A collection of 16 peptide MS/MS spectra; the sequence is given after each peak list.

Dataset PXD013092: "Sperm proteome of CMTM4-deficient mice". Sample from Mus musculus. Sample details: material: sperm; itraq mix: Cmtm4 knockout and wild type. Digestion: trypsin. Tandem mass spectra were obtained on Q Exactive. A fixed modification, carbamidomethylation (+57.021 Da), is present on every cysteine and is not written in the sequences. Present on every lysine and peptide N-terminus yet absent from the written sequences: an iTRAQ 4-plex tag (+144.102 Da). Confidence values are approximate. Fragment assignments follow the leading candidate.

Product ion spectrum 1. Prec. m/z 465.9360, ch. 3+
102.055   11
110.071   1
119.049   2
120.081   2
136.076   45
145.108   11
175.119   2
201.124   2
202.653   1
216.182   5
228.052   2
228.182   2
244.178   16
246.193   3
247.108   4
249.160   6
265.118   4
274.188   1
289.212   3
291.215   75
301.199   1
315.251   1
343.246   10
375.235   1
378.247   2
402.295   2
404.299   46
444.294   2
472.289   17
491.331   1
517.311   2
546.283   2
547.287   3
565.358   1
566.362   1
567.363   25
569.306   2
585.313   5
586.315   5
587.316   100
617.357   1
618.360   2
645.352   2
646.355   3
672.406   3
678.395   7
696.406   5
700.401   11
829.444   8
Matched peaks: y1 = 291.215; y2 = 404.299; y2++ = 202.653; y3 = 567.363; y4 = 696.406; b1 = 244.178; b2 = 343.246; b3 = 472.289; b4 = 587.316; b5 = 700.401; b6 = 829.444; y1-NH3 = 274.188; y4-H2O = 678.395; b4-H2O = 569.306; a1 = 216.182; a2 = 315.251; a3 = 444.294; a5 = 672.406; imm(E) = 102.055; imm(Y) = 136.076; cleaved tag = 145.108
Call: VVEDIEYLK - almost certain, 99%
PTMs: only the fixed ones

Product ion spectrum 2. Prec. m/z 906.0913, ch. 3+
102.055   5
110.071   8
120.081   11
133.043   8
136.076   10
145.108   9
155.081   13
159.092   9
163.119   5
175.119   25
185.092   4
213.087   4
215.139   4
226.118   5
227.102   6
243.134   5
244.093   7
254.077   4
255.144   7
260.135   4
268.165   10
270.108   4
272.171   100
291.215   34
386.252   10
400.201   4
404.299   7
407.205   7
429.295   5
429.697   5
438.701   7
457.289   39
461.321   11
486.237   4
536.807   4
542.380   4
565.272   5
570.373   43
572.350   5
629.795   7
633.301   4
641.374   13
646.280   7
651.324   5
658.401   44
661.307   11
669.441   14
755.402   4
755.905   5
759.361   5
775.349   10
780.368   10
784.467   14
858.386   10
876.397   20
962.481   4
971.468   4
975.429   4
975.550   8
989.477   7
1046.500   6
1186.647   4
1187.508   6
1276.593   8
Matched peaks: y1 = 175.119; y2 = 272.171; y7 = 975.429; y9 = 1187.508; b3 = 386.252; b4 = 457.289; b5 = 570.373; b6 = 669.441; b7 = 784.467; y2-NH3 = 255.144; a4 = 429.295; a5 = 542.380; APG internal = 226.118; PGL internal = 268.165; imm(E) = 102.055; imm(C(cam)) = 133.043; imm(W) = 159.092; cleaved tag = 145.108
Call: ALGALVDSCAPGLCPDWESWDPR - highly likely, 90%
PTMs: only the fixed ones

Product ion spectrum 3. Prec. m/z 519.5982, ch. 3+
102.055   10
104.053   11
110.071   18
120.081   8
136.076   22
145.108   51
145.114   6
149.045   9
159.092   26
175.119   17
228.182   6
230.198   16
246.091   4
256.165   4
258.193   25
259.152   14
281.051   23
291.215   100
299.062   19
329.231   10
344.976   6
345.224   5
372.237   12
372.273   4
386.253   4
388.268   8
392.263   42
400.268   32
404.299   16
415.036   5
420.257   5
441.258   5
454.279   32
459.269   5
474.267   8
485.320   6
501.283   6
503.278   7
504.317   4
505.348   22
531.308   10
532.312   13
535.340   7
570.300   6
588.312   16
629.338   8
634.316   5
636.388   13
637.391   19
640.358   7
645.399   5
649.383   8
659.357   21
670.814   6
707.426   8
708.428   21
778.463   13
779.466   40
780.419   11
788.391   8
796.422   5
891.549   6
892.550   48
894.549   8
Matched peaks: y1 = 291.215; y2 = 454.279; y3 = 640.358; b1 = 259.152; b2 = 372.237; b3 = 459.269; b4 = 588.312; b6 = 788.391; b3-H2O = 441.258; b4-H2O = 570.300; imm(E) = 102.055; imm(Y) = 136.076; imm(W) = 159.092; cleaved tag = 145.108
Call: NISEAEEWYK - almost certain, 99%
PTMs: only the fixed ones

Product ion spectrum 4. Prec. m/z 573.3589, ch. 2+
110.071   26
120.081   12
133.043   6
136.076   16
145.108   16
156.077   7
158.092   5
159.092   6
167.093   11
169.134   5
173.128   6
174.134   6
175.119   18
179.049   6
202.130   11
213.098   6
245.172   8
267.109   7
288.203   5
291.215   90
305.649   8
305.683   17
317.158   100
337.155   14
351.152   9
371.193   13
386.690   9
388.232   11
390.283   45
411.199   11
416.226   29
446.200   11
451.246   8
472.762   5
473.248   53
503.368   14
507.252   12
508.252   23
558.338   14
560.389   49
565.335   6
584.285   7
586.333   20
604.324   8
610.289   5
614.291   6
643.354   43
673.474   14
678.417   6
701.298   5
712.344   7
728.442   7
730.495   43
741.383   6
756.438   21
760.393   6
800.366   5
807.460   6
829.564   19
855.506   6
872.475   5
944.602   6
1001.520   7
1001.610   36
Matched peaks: y1 = 291.215; y2 = 390.283; y3 = 503.368; y4 = 560.389; y5 = 673.474; y6 = 730.495; y7 = 829.564; b1 = 202.130; b2 = 317.158; b3 = 416.226; b4 = 473.248; b5 = 586.333; b6 = 643.354; b7 = 756.438; b8 = 855.506; a1 = 174.134; a3 = 388.232; a5 = 558.338; a7 = 728.442; cleaved tag = 145.108
Call: GDVGLGLVK - almost certain, 99%
PTMs: only the fixed ones

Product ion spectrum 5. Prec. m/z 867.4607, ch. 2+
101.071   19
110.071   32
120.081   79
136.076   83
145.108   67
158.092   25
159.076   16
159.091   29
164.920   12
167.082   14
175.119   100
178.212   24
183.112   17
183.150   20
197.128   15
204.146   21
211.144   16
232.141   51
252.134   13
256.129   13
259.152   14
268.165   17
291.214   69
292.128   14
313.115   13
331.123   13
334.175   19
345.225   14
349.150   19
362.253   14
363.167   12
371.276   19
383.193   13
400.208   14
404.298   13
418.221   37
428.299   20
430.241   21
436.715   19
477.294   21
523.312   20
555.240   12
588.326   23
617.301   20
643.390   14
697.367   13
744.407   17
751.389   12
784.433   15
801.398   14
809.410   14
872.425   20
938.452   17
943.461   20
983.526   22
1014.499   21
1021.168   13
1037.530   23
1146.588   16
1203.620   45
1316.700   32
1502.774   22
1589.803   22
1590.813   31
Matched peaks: y1 = 175.119; y6 = 784.433; y8 = 983.526; y9 = 1146.588; y10 = 1203.620; y11 = 1316.700; y12 = 1502.774; b1 = 232.141; b2 = 418.221; b4 = 588.326; b5 = 751.389; y1-NH3 = 158.092; b2-H2O = 400.208; a1 = 204.146; GYA internal = 292.128; LGY internal = 334.175; QGY internal = 349.150; YAQ internal = 363.167; imm(Q) = 101.071; imm(Y) = 136.076; imm(W) = 159.091; cleaved tag = 145.108
Call: SWLGYAQGYLLYR - almost certain, 99%
PTMs: only the fixed ones

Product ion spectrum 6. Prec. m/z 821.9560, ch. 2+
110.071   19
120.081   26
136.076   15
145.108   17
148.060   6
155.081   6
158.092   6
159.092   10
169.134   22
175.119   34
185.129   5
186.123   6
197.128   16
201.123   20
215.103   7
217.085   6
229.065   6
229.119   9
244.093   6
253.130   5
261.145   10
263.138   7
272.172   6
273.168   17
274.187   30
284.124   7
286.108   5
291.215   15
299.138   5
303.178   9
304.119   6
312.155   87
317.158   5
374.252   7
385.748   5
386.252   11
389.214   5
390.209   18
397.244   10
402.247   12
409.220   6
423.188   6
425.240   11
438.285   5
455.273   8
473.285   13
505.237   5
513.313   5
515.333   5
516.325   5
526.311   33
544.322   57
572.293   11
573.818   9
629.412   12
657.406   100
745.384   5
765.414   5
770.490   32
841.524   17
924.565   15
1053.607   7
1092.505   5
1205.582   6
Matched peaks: y1 = 148.060; y2 = 261.145; y5 = 572.293; b1 = 273.168; b2 = 386.252; b3 = 473.285; b4 = 544.322; b5 = 657.406; b6 = 770.490; b7 = 841.524; b3-H2O = 455.273; b4-H2O = 526.311; b8-H2O = 924.565; b9-H2O = 1053.607; a4 = 516.325; a5 = 629.412; PVD internal = 312.155; PVDI internal = 425.240; cleaved tag = 145.108
Call: QLSALIATEPVDIE - almost certain, 99%
PTMs: only the fixed ones

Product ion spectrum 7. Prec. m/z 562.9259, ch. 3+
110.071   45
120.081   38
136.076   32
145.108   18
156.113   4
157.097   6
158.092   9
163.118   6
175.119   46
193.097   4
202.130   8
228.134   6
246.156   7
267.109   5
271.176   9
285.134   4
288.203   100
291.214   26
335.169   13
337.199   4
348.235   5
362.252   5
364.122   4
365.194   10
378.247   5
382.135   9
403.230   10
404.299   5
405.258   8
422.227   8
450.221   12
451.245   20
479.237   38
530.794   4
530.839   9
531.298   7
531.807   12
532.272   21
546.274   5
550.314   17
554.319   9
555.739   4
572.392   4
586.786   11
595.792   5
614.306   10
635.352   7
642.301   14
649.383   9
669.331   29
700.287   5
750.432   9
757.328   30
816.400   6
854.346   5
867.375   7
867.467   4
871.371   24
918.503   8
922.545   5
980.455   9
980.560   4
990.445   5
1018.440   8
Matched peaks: y1 = 175.119; y2 = 288.203; y3 = 403.230; y4 = 532.272; y5 = 669.331; y5++ = 335.169; y6 = 816.400; b1 = 202.130; b2 = 365.194; b3 = 479.237; b4 = 642.301; b5 = 757.328; b6 = 871.371; b7 = 1018.440; b10++ = 700.287; y1-NH3 = 158.092; y2-NH3 = 271.176; b6-NH3 = 854.346; a2 = 337.199; a3 = 451.245; a4 = 614.306; a7 = 990.445; HE internal = 267.109; FH internal = 285.134; HED-H2O internal = 364.122; HED internal = 382.135; imm(H) = 110.071; imm(F) = 120.081; imm(Y) = 136.076; cleaved tag = 145.108
Call: GYNYDNFHEDLR - almost certain, 99%
PTMs: only the fixed ones

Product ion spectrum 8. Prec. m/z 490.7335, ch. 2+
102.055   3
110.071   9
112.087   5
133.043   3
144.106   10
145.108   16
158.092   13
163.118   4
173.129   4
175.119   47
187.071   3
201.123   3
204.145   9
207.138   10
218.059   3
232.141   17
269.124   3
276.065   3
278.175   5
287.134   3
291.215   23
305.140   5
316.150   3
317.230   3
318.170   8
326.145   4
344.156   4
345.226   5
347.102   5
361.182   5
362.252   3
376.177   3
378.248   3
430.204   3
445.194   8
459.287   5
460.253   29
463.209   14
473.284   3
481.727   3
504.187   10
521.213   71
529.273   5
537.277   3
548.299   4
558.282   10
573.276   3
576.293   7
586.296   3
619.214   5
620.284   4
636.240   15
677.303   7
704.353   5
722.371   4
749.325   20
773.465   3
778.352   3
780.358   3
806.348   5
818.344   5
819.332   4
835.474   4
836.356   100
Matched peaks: y1 = 175.119; y3 = 361.182; y4 = 521.213; y5 = 636.240; y6 = 749.325; b1 = 232.141; b2 = 345.226; b3 = 460.253; b4 = 620.284; b5 = 677.303; b6 = 806.348; y1-NH3 = 158.092; y2-NH3 = 287.134; y3-NH3 = 344.156; y4-NH3 = 504.187; y5-NH3 = 619.214; a1 = 204.145; a2 = 317.230; a6 = 778.352; parent-H2O++ = 481.727; GE internal = 187.071; CG internal = 218.059; DC internal = 276.065; CGE internal = 347.102; imm(E) = 102.055; imm(R-NH3) = 112.087; imm(C(cam)) = 133.043; cleaved tag = 145.108
Call: SLDCGER - almost certain, 99%
PTMs: only the fixed ones

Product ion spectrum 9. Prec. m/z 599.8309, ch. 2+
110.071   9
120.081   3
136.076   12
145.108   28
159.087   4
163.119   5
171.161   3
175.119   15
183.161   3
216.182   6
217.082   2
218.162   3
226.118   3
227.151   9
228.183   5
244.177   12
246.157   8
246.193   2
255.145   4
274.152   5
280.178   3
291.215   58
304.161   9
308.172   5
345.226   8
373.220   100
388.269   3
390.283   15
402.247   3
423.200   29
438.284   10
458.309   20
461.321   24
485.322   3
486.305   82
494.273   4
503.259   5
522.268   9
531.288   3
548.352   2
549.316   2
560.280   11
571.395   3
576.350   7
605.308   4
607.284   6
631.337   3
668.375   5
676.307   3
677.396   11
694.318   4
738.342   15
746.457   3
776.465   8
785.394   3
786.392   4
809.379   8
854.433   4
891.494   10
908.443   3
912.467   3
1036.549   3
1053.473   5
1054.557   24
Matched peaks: y1 = 291.215; y2 = 390.283; y3 = 461.321; y4 = 576.350; y5 = 677.396; y6 = 776.465; y7 = 891.494; b1 = 308.172; b2 = 423.200; b3 = 522.268; b5 = 738.342; b6 = 809.379; b7 = 908.443; b4-H2O = 605.308; a1 = 280.178; a3 = 494.273; imm(Y) = 136.076; cleaved tag = 145.108
Call: YDVTDAVK - almost certain, 99%
PTMs: only the fixed ones

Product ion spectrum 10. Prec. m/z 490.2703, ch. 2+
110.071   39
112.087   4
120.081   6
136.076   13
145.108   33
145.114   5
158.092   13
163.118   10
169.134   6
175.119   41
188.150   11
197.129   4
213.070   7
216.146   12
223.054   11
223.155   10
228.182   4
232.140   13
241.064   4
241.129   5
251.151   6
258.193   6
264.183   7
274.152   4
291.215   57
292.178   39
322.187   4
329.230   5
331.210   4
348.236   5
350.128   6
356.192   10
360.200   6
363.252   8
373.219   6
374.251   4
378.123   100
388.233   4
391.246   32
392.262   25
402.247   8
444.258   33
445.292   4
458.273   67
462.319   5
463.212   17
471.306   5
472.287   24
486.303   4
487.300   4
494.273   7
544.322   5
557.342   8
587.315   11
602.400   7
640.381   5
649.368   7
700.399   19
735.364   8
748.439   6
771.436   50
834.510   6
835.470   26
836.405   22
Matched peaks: y1 = 175.119; b1 = 216.146; b2 = 329.230; b3 = 444.258; b4 = 557.342; y1-NH3 = 158.092; y4-CH4SO = 472.287; y5-CH4SO = 587.315; y6-CH4SO = 700.399; b5-H2O = 640.381; a1 = 188.150; parent-CH4SO++ = 458.273; imm(R-NH3) = 112.087; cleaved tag = 145.108
Call: ALDLTM(ox)R - highly likely, 85%
PTMs: oxidation on M6

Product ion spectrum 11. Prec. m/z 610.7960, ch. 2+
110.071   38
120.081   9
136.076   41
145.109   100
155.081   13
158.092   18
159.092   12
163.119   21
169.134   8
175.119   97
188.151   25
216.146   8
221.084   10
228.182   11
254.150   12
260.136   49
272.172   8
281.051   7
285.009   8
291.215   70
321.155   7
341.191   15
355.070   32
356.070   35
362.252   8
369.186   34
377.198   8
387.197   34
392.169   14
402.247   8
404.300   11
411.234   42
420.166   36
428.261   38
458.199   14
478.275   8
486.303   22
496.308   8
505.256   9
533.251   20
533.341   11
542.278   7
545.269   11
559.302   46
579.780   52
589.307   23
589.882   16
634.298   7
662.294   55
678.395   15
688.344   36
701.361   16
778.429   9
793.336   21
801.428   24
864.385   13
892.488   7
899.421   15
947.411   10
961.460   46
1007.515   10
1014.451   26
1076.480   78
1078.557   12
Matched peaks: y1 = 175.119; y4 = 428.261; y5 = 559.302; y6 = 688.344; y7 = 801.428; y8 = 961.460; b1 = 260.136; b2 = 420.166; b3 = 533.251; b4 = 662.294; b5 = 793.336; b7 = 947.411; y1-NH3 = 158.092; y4-NH3 = 411.234; y5-NH3 = 542.278; a2 = 392.169; a3 = 505.256; a4 = 634.298; PGV internal = 254.150; cleaved tag = 145.109
Call: DCIEMPGVR - almost certain, 99%
PTMs: only the fixed ones

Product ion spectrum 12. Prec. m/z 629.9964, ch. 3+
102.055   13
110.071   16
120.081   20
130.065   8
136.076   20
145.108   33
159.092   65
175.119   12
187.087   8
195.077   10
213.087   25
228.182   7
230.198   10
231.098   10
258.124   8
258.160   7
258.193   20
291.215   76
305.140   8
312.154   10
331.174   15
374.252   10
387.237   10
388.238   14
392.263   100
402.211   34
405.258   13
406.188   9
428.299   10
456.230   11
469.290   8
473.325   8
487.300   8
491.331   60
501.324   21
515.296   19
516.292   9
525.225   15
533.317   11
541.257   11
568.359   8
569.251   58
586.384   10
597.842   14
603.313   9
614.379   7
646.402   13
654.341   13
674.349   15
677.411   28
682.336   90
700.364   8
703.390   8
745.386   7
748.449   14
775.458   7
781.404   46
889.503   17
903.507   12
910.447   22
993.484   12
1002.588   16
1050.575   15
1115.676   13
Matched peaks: y1 = 291.215; y2 = 392.263; y3 = 491.331; y4 = 677.411; y5 = 748.449; b1 = 305.140; b2 = 406.188; b3 = 569.251; b4 = 682.336; b5 = 781.404; b6 = 910.447; y2-H2O = 374.252; y3-H2O = 473.325; b7-H2O = 993.484; a3 = 541.257; a4 = 654.341; ET-H2O internal = 213.087; ET internal = 231.098; AW internal = 258.124; imm(E) = 102.055; imm(Y) = 136.076; imm(W) = 159.092; cleaved tag = 145.108
Call: CTYIVETEAWVTK - almost certain, 99%
PTMs: only the fixed ones

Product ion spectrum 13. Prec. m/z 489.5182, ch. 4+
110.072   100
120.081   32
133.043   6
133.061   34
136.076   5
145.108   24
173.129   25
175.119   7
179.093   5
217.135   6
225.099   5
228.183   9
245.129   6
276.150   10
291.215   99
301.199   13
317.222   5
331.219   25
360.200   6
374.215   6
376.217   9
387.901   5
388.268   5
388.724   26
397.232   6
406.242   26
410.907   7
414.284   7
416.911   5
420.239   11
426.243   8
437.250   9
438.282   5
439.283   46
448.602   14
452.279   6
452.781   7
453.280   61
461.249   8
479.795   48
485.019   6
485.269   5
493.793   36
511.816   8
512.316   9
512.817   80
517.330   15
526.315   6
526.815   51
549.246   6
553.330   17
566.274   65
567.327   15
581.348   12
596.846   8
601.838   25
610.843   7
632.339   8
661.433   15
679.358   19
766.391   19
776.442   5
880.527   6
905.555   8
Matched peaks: y1 = 291.215; y2 = 406.242; y3 = 566.274; y4 = 679.358; y5 = 766.391; b1 = 276.150; b3 = 661.433; b3++ = 331.219; b5 = 905.555; b5++ = 453.280; b6++ = 526.815; b7+++ = 397.232; b8+++ = 426.243; y3-NH3 = 549.246; parent-H2O++++ = 485.019; parent-NH3++++ = 485.269; PF-CO internal = 217.135; HS internal = 225.099; PF internal = 245.129; KPF internal = 517.330; imm(H) = 110.072; imm(F) = 120.081; imm(C(cam)) = 133.043; cleaved tag = 145.108
Call: MIKPFFHSLCDK - almost certain, 99%
PTMs: only the fixed ones

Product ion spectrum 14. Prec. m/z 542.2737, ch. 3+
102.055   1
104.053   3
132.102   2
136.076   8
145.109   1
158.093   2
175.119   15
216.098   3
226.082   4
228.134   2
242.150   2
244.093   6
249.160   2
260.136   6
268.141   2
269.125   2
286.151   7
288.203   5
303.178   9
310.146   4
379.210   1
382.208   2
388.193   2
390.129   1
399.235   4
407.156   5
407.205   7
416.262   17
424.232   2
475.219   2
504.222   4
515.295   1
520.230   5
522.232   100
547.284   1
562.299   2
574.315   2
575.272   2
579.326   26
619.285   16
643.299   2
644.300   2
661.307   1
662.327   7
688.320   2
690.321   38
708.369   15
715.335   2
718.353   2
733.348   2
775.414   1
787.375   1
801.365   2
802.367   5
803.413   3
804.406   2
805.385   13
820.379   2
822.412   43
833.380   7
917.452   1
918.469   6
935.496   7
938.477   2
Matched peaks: y1 = 175.119; y2 = 303.178; y3 = 416.262; y4 = 579.326; y5 = 708.369; y6 = 822.412; y7 = 935.496; b1 = 260.136; b2 = 407.205; b3 = 522.232; b4 = 619.285; b5 = 690.321; b6 = 803.413; b7 = 917.452; y1-NH3 = 158.093; y2-NH3 = 286.151; y3-NH3 = 399.235; y4-NH3 = 562.299; y6-H2O = 804.406; y6-NH3 = 805.385; y7-NH3 = 918.469; b3-H2O = 504.222; a2 = 379.210; a5 = 662.327; a6 = 775.414; NE-CO internal = 216.098; NE-H2O internal = 226.082; IN internal = 228.134; LQ internal = 242.150; NE internal = 244.093; NEY internal = 407.156; imm(E) = 102.055; imm(Y) = 136.076; cleaved tag = 145.109
Call: DFDPAINEYLQR - almost certain, 99%
PTMs: only the fixed ones

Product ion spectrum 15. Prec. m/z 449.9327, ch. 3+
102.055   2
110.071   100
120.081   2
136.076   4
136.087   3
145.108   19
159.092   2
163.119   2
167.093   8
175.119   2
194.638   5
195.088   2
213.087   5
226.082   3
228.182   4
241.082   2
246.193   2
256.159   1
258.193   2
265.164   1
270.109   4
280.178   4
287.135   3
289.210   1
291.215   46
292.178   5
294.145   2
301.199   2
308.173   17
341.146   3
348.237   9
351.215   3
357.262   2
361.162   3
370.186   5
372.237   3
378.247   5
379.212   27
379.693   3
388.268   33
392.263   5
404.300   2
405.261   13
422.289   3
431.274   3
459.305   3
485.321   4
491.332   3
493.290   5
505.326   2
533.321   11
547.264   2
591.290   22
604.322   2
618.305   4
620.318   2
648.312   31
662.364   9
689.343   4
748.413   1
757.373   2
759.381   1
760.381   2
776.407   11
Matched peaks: y1 = 291.215; y2 = 388.268; y2++ = 194.638; y3 = 459.305; b1 = 292.178; b2 = 405.261; b3 = 533.321; b4 = 662.364; b5 = 776.407; b5-NH3 = 759.381; a3 = 505.326; a5 = 748.413; imm(E) = 102.055; imm(F) = 120.081; cleaved tag = 145.108
Call: FLQENLAPK - almost certain, 99%
PTMs: only the fixed ones

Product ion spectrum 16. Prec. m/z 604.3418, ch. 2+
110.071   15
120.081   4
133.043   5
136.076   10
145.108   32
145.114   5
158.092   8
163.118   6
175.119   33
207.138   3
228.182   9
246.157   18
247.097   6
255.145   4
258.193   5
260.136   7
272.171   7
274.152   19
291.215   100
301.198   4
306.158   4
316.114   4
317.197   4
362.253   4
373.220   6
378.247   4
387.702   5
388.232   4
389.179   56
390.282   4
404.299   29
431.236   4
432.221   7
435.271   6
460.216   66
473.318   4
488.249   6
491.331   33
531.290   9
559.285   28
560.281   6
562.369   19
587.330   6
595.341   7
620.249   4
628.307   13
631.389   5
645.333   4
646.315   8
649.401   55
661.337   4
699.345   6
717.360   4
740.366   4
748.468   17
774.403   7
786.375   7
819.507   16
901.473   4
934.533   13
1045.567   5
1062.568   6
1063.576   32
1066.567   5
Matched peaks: y1 = 291.215; y2 = 404.299; y3 = 491.331; y4 = 562.369; y5 = 649.401; y6 = 748.468; y7 = 819.507; y8 = 934.533; b1 = 274.152; b2 = 389.179; b3 = 460.216; b4 = 559.285; b5 = 646.315; b6 = 717.360; y3-H2O = 473.318; y5-H2O = 631.389; b5-H2O = 628.307; b6-H2O = 699.345; b7-H2O = 786.375; a1 = 246.157; a3 = 432.221; a4 = 531.290; parent-H2O++ = 595.341; cleaved tag = 145.108
Call: EDAVSASLK - almost certain, 99%
PTMs: only the fixed ones